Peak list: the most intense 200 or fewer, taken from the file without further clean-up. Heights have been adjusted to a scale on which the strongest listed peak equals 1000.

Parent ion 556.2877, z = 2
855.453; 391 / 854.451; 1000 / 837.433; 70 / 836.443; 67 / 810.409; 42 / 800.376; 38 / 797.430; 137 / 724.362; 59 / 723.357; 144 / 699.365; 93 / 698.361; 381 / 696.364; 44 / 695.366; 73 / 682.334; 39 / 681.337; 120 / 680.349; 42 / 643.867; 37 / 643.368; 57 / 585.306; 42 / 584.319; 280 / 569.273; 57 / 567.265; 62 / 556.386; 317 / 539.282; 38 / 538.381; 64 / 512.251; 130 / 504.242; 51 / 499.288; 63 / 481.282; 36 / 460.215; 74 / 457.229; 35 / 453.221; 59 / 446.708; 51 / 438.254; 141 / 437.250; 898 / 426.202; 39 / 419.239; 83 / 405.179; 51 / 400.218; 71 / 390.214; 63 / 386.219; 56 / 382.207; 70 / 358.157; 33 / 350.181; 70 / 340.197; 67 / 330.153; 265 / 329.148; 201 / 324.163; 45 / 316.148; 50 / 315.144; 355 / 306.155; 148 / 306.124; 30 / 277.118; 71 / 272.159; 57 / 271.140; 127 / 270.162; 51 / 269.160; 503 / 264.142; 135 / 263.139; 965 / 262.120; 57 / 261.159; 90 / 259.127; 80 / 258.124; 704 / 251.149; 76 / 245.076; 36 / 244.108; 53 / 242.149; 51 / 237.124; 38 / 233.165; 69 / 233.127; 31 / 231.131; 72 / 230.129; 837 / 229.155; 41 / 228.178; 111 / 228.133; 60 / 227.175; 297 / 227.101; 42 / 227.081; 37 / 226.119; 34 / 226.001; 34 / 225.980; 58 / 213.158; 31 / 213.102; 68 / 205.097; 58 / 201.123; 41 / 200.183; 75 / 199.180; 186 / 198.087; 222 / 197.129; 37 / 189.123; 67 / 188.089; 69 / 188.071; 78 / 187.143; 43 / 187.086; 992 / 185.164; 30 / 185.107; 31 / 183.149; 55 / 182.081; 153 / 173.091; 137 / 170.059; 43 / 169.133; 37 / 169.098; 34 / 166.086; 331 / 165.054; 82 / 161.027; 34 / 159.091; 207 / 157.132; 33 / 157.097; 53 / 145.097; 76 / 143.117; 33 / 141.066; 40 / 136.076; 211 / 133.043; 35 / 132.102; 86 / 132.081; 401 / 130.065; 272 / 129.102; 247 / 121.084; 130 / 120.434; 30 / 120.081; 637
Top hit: AWGVNFPAHL
Certainty: secure, 99%
Modifications: none
Precursor error: -0.2 ppm
Matched intensity: 48%
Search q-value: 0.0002
Protein: Activating signal cointegrator 1 complex subunit 3 (ASCC3, Q8N3C0)
Protein positions: 1650-1659
Observed mass: 1110.561 Da
Fragment annotation: immonium F 120.081, immonium F isotope 121.084, int. GV-CO 129.102, y1 132.102, int. GV 157.097, immonium W 159.091, int. PA 169.098, a2 230.129, a2 isotope 231.131, int. WG 244.108, y2-H2O 251.149, b2 258.124, b2 isotope 259.127, int. NF 262.120, y2 269.160, y2 isotope 270.162, int. GVN 271.140, int. PAH 306.155, b3 315.144, b3 isotope 316.148, y3 340.197, y4-H2O 419.239, y4 437.250, y4 isotope 438.254, int. FPAH 453.221, y9-NH3²⁺ 512.251, y5 584.319, y6-NH3 681.337, y6 698.361, y6 isotope 699.365, y7 797.430, y8 854.451, y8 isotope 855.453

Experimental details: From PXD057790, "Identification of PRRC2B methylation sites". The sample derives from Homo sapiens. Anti-HA immunoprecipitation from HEK 293T cells; S-trap digestion with chymotrypsin, reduction and alkylation, Oasis HLB cleanup; nanoAcquity nanoLC on Q Exactive Plus, DDA Top10; Proteome Discoverer search for arginine methylation. Experimental condition: strain: HEK 293T; extract: chymotrypsin digest. Protein cleavage by chymotrypsin. Fragment ions were generated by HCD.